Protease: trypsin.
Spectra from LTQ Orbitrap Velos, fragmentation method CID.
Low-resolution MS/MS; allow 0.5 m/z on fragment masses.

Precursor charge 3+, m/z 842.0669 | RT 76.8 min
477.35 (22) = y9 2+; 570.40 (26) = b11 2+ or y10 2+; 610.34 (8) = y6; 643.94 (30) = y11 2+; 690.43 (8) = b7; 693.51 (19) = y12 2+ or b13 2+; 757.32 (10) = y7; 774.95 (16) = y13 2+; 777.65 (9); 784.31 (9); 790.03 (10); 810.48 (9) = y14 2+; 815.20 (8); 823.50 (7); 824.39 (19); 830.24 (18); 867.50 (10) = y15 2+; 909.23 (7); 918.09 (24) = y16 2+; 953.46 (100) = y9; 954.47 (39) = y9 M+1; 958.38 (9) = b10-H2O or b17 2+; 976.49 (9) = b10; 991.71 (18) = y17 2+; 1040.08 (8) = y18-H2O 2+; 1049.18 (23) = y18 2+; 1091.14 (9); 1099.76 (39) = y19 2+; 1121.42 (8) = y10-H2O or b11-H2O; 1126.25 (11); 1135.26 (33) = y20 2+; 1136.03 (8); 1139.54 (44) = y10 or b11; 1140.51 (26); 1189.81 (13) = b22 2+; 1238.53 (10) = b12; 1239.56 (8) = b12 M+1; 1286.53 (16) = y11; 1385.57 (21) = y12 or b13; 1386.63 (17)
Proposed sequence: GVVATDFTNAYVM[+15.9949]WPVM[+15.9949]FSAGTK - very strong
Chemical formula: C115H170N26O34S2; Cleavages seen: 13 of 22; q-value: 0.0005